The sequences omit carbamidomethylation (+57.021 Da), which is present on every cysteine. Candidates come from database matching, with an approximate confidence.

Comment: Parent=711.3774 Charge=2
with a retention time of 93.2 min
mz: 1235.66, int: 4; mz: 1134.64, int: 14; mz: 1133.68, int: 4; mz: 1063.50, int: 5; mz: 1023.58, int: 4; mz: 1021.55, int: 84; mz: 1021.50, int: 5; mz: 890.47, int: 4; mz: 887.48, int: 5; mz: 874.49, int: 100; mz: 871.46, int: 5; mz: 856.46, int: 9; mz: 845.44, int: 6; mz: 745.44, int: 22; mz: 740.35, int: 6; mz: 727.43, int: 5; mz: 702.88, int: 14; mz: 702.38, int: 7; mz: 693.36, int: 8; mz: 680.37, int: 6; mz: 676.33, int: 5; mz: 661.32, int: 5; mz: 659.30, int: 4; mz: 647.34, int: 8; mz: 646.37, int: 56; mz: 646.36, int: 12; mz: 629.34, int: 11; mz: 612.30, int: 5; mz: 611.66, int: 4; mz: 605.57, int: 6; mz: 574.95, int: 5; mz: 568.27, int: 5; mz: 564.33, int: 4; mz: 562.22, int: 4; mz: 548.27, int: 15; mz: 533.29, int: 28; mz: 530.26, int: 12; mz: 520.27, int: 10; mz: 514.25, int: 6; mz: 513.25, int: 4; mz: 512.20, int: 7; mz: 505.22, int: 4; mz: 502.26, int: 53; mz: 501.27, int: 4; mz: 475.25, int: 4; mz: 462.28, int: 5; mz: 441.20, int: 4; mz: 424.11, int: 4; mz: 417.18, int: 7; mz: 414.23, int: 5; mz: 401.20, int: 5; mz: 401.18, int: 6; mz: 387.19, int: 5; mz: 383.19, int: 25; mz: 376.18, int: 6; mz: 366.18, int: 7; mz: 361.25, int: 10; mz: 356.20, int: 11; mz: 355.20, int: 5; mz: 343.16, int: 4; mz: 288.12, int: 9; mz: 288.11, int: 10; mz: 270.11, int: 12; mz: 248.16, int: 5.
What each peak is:
248.16	y2 +TK
361.25	y3 +L
533.29	y5 +GN[Deamidated]
646.37	y6 +L
745.44	y7 +V
874.49	y8 +E
1021.55	y9 +F
1134.64	y10 +L
1235.66	y11 +T
288.11	b3 +EGT
401.20	b4 +L
548.27	b5 +F
629.34	y6-NH3
727.43	y7-H2O
856.46	y8-H2O
270.11	b3-H2O
383.19	b4-H2O
530.26	b5-H2O
659.30	b6-H2O
871.46	b8-H2O
520.27	a5
702.38	p-H2O^2+
702.88	p-NH3^2+
376.18	int FEV
Possible identities:
1) EGTLFEVLGN[Deamidated]LTK, 95%
PTMs: deamidation on N10 | Formula: C64H104N14O22 | Error: -3.3 ppm | Bond coverage: 9 of 12 | Observed mass: 1420.740 Da

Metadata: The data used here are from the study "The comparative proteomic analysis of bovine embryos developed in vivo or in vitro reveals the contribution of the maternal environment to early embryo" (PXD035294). Material from Bos taurus was analysed. The peptides result from digestion with trypsin. MS instrument: timsTOF.